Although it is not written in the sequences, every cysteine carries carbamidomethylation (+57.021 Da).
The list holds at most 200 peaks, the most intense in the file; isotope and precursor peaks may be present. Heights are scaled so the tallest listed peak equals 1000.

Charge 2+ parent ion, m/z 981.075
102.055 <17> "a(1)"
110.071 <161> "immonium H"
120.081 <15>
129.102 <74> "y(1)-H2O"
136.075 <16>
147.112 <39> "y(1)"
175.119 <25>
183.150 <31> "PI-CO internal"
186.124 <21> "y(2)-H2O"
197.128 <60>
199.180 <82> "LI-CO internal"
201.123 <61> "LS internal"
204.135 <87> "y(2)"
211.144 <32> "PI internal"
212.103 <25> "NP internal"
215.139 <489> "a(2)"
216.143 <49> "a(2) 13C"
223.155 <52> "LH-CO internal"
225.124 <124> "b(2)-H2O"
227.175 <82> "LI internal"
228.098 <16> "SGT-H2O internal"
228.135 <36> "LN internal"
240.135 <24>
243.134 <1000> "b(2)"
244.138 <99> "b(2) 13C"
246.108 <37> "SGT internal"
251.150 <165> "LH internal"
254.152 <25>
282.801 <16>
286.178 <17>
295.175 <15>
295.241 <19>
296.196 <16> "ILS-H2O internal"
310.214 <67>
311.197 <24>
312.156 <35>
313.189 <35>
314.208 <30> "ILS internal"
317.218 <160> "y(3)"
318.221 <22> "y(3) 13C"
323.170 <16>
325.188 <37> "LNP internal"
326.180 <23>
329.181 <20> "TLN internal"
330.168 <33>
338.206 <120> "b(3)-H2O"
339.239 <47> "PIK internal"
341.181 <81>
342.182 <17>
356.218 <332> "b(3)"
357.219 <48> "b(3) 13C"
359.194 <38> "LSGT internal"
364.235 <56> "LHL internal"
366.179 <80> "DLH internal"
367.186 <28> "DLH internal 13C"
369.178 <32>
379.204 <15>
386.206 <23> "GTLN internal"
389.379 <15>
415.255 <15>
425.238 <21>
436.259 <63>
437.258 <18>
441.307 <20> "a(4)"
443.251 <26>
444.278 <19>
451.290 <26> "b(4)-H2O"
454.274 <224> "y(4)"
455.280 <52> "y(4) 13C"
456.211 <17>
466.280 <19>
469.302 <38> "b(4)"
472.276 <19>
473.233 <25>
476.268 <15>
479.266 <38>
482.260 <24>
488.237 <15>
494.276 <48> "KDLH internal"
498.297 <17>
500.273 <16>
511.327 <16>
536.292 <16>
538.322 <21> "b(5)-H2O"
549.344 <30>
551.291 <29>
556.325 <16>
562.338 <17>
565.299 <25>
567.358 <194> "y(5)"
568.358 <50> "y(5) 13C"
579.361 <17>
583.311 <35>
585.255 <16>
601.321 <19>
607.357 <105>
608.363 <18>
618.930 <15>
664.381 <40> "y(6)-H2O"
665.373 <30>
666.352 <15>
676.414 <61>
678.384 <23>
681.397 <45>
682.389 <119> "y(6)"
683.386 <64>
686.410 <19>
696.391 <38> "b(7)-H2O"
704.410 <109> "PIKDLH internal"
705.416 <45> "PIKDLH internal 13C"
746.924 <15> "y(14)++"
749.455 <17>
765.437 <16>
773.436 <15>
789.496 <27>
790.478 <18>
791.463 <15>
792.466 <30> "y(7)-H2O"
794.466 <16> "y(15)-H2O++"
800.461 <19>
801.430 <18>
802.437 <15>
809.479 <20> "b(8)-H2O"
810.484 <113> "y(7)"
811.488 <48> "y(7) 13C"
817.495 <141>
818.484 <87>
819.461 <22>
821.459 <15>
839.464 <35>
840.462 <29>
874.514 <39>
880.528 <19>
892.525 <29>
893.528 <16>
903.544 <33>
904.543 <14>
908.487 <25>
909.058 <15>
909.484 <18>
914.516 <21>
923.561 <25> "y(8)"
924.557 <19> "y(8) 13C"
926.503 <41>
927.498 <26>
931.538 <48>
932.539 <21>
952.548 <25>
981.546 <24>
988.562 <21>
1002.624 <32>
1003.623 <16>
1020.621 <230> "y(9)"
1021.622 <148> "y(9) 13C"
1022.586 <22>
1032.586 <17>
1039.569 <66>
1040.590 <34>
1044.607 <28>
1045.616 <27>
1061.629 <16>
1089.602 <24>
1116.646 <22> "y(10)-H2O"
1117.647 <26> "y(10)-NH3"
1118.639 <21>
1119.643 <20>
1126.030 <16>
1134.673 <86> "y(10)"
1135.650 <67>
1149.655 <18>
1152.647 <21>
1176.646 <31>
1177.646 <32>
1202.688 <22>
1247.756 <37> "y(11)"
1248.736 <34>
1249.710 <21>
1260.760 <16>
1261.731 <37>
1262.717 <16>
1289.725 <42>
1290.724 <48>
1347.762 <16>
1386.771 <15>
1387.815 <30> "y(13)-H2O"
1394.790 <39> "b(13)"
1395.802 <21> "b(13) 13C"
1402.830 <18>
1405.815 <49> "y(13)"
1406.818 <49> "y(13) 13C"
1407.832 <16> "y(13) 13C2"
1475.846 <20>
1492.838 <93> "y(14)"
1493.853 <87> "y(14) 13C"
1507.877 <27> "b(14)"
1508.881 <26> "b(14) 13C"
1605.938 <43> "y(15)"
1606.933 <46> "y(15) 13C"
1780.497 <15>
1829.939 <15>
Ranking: {"ELILSGTLNPIKDLHLGK": "99%"}
Matched intensity: 65% | Measured neutral mass: 1960.135 Da | Stretches of unproven order: E1-L2, G6-T7

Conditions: Sample details: run type: standard. Fragmentation type: HCD. Origin: chemical peptide synthesis.